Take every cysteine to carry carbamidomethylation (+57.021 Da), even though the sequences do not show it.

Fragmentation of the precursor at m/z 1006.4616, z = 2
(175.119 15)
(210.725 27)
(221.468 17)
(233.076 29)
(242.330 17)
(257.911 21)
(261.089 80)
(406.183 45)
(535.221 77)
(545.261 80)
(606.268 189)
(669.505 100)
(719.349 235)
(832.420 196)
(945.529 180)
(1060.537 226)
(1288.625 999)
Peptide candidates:
  MEVSNYNNDILLAEACR	0.99
PTMs: only the fixed ones; Calculated monoisotopic mass: 2010.9139 Da; Matched intensity: 88%; Cleavages seen: 10 of 16; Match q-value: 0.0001; Neutral mass: 2010.909 Da; Order not shown by the fragments: M1-E2, V3-Y6, A15-C16
Assignments: 175.119 y1, 261.089 b2, 406.183 y3, 535.221 y4, 606.268 y5, 719.349 y6, 832.420 y7, 945.529 y8, 1060.537 y9, 1288.625 y11

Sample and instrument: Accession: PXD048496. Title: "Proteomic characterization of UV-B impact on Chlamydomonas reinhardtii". The sample comes from Chlamydomonas reinhardtii. Conditions of this sample: material: cells, membrane-enriched pellet; treatment: control (UV-B blocked); time: 16 h; medium: High Salt Medium. Cleaved with trypsin. Analysis was carried out on Q Exactive HF.